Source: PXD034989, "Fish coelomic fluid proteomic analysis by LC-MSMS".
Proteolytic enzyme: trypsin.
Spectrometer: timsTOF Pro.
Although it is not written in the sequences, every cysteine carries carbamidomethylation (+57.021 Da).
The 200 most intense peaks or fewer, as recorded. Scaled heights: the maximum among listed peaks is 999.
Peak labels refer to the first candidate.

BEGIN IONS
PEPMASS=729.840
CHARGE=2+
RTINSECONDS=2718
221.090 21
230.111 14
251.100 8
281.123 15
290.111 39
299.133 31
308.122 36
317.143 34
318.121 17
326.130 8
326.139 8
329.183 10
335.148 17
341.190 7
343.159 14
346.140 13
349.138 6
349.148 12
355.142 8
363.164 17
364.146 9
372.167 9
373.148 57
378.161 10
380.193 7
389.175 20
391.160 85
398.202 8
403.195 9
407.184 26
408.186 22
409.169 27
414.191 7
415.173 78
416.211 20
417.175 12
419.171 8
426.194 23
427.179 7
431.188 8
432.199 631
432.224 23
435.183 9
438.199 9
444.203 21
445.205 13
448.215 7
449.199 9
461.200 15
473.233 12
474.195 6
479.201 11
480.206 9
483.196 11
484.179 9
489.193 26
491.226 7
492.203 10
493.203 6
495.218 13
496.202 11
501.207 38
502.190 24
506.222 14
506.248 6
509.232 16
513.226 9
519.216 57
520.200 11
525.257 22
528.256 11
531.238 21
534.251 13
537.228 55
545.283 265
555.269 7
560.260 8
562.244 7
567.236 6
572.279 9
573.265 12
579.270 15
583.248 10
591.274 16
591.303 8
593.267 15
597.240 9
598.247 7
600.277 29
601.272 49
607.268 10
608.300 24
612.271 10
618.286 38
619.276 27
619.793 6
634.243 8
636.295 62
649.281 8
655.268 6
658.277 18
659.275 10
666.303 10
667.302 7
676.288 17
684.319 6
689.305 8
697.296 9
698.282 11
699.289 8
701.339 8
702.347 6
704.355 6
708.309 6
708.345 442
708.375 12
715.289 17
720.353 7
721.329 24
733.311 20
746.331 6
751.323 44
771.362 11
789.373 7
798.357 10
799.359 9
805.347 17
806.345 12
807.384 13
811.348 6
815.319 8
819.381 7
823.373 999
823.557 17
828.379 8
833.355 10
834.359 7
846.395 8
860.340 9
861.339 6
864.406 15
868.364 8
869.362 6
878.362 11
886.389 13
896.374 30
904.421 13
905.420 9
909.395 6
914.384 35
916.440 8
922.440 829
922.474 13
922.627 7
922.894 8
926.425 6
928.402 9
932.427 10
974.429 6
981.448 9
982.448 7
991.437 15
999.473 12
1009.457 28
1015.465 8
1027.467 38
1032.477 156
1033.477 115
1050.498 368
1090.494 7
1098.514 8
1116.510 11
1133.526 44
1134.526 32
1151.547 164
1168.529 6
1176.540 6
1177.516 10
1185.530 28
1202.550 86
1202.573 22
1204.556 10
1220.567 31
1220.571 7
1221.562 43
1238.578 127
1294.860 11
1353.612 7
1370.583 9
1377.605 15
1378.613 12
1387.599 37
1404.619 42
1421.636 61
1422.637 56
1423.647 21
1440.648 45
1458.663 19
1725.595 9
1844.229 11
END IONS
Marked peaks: 823.373 is y6, 922.440 is y7, 432.199 is y3, 708.345 is y5, 1050.498 is y8, 545.283 is y4, 1151.547 is y9, 1238.578 is y10, 391.160 is b4-H2O, 415.173 is y3-NH3, 636.295 is b6, 519.216 is b5-H2O, 537.228 is b5, 751.323 is b7, 1133.526 is y9-H2O, 1221.562 is y10-H2O M+1, 290.111 is b3-H2O, 1027.467 is b9, 618.286 is b6-H2O, 308.122 is b3, 914.384 is b8, 317.143 is internal STQ, 1134.526 is y9-H2O M+1, 299.133 is internal STQ-H2O, 1220.567 is y10-H2O, 896.374 is b8-H2O, 1009.457 is b9-H2O, 409.169 is b4, 608.300 is a6, 221.090 is b2, 444.203 is internal TQVD, 416.211 is internal STQV, 733.311 is b7-H2O, 1458.663 is p, 318.121 is y2-NH3, 335.148 is y2, 509.232 is a5, 506.222 is internal QVDY, 230.111 is internal TQ, 343.159 is internal QVD, 886.389 is a8, 904.421 is y7-H2O, 445.205 is internal TQVD M+1, 999.473 is a9, 528.256 is y4-NH3, 520.200 is b5-NH3, 329.183 is internal TQV, 378.161 is internal VDY, 480.206 is internal YSTQ, 905.420 is y7-H2O M+1, 251.100 is internal YS, 414.191 is y3-H2O, 619.793 is y10^2
Peptide call: GYSTQVDYLPCR (99%)
PTMs: only the fixed ones
Elemental formula: C63H95N17O21S
Theoretical neutral mass: 1457.6609 Da
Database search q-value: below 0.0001
Precursor neutral mass: 1457.665 Da
Order not fixed by the main ion series: G1-Y2, C11-R12